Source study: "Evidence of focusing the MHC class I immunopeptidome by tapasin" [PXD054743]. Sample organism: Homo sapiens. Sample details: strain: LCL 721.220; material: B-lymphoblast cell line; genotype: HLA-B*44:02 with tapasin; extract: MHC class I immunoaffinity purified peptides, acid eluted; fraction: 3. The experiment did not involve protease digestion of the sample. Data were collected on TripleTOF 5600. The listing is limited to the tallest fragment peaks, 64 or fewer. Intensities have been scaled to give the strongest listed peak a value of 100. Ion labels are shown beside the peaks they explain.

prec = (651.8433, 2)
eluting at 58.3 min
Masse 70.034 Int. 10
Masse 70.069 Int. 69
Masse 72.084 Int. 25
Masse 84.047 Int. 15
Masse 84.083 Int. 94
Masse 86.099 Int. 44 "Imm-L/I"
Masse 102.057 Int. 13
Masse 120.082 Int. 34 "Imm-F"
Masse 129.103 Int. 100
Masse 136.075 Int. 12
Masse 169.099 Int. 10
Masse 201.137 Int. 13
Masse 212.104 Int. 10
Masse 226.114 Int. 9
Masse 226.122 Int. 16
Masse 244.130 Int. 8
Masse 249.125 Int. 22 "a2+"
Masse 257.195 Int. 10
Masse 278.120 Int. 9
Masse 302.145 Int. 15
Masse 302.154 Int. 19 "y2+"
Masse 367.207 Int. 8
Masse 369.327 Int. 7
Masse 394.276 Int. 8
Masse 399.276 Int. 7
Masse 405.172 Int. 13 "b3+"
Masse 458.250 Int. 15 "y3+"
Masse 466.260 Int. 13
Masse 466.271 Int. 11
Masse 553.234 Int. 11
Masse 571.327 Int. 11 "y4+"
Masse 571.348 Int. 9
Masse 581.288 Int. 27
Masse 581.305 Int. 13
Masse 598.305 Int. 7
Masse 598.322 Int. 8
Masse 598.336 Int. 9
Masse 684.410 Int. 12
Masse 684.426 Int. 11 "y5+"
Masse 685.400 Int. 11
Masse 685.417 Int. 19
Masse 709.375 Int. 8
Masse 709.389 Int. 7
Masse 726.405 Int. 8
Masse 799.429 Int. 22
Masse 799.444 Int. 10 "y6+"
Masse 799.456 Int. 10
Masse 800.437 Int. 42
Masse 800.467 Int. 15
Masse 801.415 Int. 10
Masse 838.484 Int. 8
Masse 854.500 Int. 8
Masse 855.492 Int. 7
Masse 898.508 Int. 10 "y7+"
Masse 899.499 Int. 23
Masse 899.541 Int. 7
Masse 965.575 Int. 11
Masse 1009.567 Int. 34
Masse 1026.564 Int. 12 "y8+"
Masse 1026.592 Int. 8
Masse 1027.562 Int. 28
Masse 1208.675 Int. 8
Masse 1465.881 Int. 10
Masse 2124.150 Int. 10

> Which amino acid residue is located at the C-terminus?
W (tryptophan).

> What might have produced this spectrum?
- FEQVDLIRPW: 99%

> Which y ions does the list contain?
y2, y3, y4, y5, y6, y7 and y8.

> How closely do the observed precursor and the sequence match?
Using the theoretical m/z of 651.8457, one obtains an error of -3.7 ppm.

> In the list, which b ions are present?
b3.